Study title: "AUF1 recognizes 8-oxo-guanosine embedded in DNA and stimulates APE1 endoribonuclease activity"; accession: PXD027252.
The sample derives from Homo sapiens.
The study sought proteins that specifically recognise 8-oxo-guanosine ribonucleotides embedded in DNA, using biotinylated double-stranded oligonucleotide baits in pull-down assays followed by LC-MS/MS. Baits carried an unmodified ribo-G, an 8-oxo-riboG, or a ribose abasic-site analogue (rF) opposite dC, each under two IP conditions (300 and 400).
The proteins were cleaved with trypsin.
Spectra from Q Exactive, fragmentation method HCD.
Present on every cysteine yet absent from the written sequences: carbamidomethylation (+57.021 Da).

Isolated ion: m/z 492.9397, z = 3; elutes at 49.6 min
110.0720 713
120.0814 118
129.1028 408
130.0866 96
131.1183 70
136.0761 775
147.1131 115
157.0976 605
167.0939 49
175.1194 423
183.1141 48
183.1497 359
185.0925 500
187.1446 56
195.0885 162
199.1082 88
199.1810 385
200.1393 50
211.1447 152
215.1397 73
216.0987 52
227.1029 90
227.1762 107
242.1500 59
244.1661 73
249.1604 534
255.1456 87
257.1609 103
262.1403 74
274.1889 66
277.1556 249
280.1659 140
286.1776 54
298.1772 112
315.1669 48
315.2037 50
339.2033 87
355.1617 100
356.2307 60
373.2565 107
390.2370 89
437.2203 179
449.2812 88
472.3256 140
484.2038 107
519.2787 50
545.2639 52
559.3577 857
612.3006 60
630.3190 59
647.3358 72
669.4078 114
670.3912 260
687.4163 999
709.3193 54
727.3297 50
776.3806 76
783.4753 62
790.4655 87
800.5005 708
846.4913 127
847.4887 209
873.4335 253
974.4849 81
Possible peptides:
* ILYLTPEQEKDK - high, 99%
Precursor error: +6.8 ppm; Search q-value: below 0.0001; Taxon: Homo sapiens; Order not fixed by the main ion series: E9-K10
Fragment annotation: 136.0761: Imm-Y | 129.1028: y1-H2O | 199.1810: a2 | 873.4335: y7 | 437.2203: y7++ | 147.1131: y1 | 227.1762: b2 | 130.0866: y1-NH3 | 390.2370: b3 | 974.4849: y8 | 776.3806: y6 | 262.1403: y2 | 647.3358: y5 | 519.2787: y4 | 315.1669: y5-H2O++